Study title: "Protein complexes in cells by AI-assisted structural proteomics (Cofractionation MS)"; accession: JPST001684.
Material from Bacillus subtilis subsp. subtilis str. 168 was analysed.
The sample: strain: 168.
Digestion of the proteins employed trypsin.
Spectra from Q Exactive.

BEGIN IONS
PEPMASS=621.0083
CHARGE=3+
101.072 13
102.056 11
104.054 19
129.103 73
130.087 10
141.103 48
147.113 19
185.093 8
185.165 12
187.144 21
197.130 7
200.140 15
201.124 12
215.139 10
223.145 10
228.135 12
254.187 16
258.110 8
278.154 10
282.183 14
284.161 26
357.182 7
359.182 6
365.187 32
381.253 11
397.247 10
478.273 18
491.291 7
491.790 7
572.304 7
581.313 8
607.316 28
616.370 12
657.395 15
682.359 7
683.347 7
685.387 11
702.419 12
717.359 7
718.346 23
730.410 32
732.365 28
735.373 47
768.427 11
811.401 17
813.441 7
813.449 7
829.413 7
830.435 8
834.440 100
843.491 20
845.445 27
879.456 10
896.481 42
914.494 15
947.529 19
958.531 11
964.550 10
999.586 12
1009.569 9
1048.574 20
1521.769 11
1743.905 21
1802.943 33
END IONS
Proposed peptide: AKKDELQTIVQELSMK, 0.99
Modified residues: none; Calculated monoisotopic mass: 1860.0026 Da; Mass error: +0.2 ppm; Cleavages seen: 12 of 15; Order taken from the database: A1-K2, K3-E5
Identified fragments:
834.440  y7
129.103  y1-H2O
735.373  y6
896.481  b8-H2O
365.187  y3
607.316  y5
718.346  y6-NH3
187.144  int TI-CO
1048.574  y9
947.529  y8
104.054  immonium M
147.113  y1
478.273  y4
200.140  b2
657.395  a6
914.494  b8
101.072  immonium Q
228.135  int VQ
201.124  int LS
685.387  b6
102.056  immonium E
130.087  y1-NH3
278.154  y2
215.139  int TI
1009.569  b9-H2O
258.110  int QE
197.130  int TI-H2O
813.449  b7
717.359  y6-H2O
572.304  b5
359.182  y6-H2O(2+)